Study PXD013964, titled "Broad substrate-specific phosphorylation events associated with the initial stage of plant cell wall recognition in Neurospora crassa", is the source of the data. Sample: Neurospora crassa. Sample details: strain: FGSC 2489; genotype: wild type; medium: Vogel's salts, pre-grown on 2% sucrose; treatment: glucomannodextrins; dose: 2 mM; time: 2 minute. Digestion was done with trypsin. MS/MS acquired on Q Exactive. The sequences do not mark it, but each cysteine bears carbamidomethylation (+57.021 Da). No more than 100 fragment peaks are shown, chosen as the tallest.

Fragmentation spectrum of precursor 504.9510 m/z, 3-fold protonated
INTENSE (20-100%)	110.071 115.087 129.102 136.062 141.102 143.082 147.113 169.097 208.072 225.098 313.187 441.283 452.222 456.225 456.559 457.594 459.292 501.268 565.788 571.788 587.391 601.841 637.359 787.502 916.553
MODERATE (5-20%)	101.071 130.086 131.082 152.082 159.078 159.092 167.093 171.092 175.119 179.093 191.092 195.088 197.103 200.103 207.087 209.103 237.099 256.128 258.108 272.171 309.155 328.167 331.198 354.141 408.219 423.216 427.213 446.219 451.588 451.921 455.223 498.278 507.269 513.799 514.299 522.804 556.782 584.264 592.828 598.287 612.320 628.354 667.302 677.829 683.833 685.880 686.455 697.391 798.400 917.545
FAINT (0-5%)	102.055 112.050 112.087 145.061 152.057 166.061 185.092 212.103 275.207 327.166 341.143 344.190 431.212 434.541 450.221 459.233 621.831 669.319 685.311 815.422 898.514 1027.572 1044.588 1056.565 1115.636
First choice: AAPASAQETVKPSKK
Est. probability: 0.99
Precursor mass error: +0.3 ppm
Share of listed intensity explained: 40%
Cleavages seen: 12 of 14
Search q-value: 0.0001
Taxon: Neurospora crassa
Observed mass: 1511.831 Da
Fragment annotation: imm Q = 101.071 | imm E = 102.055 | a2 = 115.087 | y1-H2O = 129.102 | y1-NH3 = 130.086 | b2 = 143.082 | y1 = 147.113 | internal PAS = 256.128 | y2 = 275.207 | internal KPS = 313.187 | internal APAS = 327.166 | y4-H2O = 441.283 | internal PASAQ = 455.223 | y13(3+) = 457.594 | y4 = 459.292 | y9-H2O(2+) = 513.799 | y9-NH3(2+) = 514.299 | y9(2+) = 522.804 | internal PASAQE = 584.264 | y5 = 587.391 | y11-H2O(2+) = 592.828 | y11(2+) = 601.841 | y12-H2O(2+) = 628.354 | y12(2+) = 637.359 | y13(2+) = 685.880 | y6 = 686.455 | y7 = 787.502 | y8 = 916.553 | y9-NH3 = 1027.572 | y9 = 1044.588 | y10 = 1115.636